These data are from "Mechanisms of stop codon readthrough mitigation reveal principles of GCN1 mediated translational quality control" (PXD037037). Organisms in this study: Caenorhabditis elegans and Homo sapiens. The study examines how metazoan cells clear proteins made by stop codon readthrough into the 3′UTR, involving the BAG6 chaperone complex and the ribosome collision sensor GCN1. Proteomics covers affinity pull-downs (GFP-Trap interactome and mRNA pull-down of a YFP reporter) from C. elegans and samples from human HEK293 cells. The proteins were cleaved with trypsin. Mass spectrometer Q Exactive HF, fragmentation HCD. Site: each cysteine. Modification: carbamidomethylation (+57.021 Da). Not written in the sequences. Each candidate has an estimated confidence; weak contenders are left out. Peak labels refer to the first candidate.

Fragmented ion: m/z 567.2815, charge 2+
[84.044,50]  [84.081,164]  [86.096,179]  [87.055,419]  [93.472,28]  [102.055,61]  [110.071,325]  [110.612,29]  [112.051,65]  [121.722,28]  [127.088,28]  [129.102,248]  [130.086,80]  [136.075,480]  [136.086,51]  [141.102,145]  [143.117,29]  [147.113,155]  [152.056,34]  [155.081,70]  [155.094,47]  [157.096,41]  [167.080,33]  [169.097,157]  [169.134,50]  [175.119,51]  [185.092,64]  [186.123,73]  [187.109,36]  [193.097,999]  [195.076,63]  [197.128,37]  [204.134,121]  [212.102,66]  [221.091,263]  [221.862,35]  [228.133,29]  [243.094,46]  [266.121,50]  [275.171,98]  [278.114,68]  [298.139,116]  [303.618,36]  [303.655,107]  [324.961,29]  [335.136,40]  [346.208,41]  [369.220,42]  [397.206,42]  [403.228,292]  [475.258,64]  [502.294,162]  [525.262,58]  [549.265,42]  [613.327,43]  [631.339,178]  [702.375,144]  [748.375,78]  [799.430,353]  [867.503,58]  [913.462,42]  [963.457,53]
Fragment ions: 147.11 y1, 204.13 y2, 275.17 y3, 346.21 y4, 403.23 y5, 502.29 y6, 631.34 y7, 702.38 y8, 799.43 y9, 913.46 y10, 221.09 b2, 335.14 b3, 129.10 y1-18, 130.09 y1-17, 186.12 y2-18, 187.11 y2-17, 613.33 y7-18, 193.10 a2, 141.10 int. PA-28, 157.10 int. VG, 169.10 int. PA, 212.10 int. NP, 228.13 int. VGA, 278.11 int. YN, 298.14 int. PAE, 397.21 int. PAEV, 525.26 int. PAEVGA, 84.04 immonium E-18, 84.08 immonium K-17, 87.06 immonium N, 102.06 immonium E, 136.08 immonium Y
Interpretation: GYNPAEVGAAGK
Match confidence: confident, 99%
Formula: C49H76N14O17
Theoretical neutral mass: 1132.5513 Da
Matched intensity: 74%
Bonds covered: 10 of 11
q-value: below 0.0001
Source protein: Translation initiation factor eIF2B subunit epsilon (EIF2B5, Q13144)
Organism: Homo sapiens
Measured neutral mass: 1132.548 Da
Order not fixed by the main ion series: G1-Y2